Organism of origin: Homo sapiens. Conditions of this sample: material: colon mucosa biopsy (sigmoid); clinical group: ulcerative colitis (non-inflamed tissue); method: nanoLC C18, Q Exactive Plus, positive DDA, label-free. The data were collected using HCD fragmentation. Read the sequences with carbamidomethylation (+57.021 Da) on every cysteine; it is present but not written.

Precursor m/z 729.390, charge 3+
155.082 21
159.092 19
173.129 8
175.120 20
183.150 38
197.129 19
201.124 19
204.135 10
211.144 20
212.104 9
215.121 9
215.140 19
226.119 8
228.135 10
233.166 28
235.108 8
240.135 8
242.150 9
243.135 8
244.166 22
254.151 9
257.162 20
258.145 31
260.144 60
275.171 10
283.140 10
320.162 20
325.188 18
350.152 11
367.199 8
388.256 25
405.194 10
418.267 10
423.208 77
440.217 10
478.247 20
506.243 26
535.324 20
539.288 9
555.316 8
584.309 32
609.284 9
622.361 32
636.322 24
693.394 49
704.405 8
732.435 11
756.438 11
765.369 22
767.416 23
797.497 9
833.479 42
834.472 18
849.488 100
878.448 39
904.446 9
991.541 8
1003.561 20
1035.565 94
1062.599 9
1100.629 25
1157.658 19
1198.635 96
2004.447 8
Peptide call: [+42.0106]-DPAKFKMKYWGVASFLQK [0.90]
Mods: acetylation on the N-terminus; Chemical formula: C105H156N24O25S; Share of listed intensity explained: 44%; Cleavages seen: 8 of 17; From protein: Retinol-binding protein 4 (RBP4, P02753); Order taken from the database: D1-K8, G11-V12, Q17-K18
Peak labels:
155.082 21 ?
159.092 19 W immonium
173.129 8 ?
175.120 20 ?
183.150 38 ?
197.129 19 ?
201.124 19 ?
204.135 10 ?
211.144 20 ?
212.104 9 ?
215.121 9 ?
215.140 19 ?
226.119 8 ?
228.135 10 internal GVA
233.166 28 ?
235.108 8 ?
240.135 8 ?
242.150 9 ?
243.135 8 ?
244.166 22 ?
254.151 9 ?
257.162 20 y2-H2O
258.145 31 y2-NH3
260.144 60 ?
275.171 10 y2
283.140 10 ?
320.162 20 ?
325.188 18 ?
350.152 11 ?
367.199 8 ?
388.256 25 y3
405.194 10 ?
418.267 10 ?
423.208 77 internal MKY
440.217 10 ?
478.247 20 internal KYW
506.243 26 internal YWGV
535.324 20 y4
539.288 9 ?
555.316 8 ?
584.309 32 ?
609.284 9 internal MKYW
622.361 32 y5
636.322 24 ?
693.394 49 y6
704.405 8 ?
732.435 11 ?
756.438 11 ?
765.369 22 ?
767.416 23 ?
797.497 9 ?
833.479 42 ?
834.472 18 ?
849.488 100 y8
878.448 39 ?
904.446 9 ?
991.541 8 ?
1003.561 20 ?
1035.565 94 y9
1062.599 9 ?
1100.629 25 ?
1157.658 19 ?
1198.635 96 y10
2004.447 8 ?